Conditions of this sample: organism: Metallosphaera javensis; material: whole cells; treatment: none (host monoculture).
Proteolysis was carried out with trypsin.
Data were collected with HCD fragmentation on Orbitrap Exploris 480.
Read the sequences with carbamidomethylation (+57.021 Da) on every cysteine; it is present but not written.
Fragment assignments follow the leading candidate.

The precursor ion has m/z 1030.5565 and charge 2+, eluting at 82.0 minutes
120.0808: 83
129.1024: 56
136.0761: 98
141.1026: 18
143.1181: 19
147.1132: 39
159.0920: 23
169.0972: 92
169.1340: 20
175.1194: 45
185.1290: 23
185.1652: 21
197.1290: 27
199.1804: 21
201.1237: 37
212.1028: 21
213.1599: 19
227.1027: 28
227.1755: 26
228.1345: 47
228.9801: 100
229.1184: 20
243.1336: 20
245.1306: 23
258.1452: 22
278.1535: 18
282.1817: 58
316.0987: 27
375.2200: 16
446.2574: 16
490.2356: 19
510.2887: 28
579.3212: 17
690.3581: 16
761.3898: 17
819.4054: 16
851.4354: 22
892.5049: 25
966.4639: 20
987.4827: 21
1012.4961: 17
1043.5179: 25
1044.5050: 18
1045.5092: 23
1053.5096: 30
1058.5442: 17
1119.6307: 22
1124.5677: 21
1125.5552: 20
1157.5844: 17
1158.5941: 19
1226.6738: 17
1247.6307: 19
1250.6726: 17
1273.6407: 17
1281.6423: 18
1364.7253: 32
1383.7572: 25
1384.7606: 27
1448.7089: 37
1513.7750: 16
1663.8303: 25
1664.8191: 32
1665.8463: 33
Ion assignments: y1 (147.1132), y3 (375.2200), y4 (446.2574), y8 (892.5049), y10 (1119.6307), y11 (1250.6726), y12 (1364.7253), y15 (1665.8463), b2 (169.0972), b3 (282.1817), b5 (510.2887), y1-H2O (129.1024), y2-H2O (258.1452), b6-H2O (579.3212), a2 (141.1026), imm(Y) (136.0761)
Possible identities:
1) PAILDSVNMNLGYILAVEK (prob. 99%)
Modified residues: none
Calculated monoisotopic mass: 2059.1024 Da
Error: -1.9 ppm
Intensity explained: 32%
Bond coverage: 11 of 18
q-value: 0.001
Precursor neutral mass: 2059.098 Da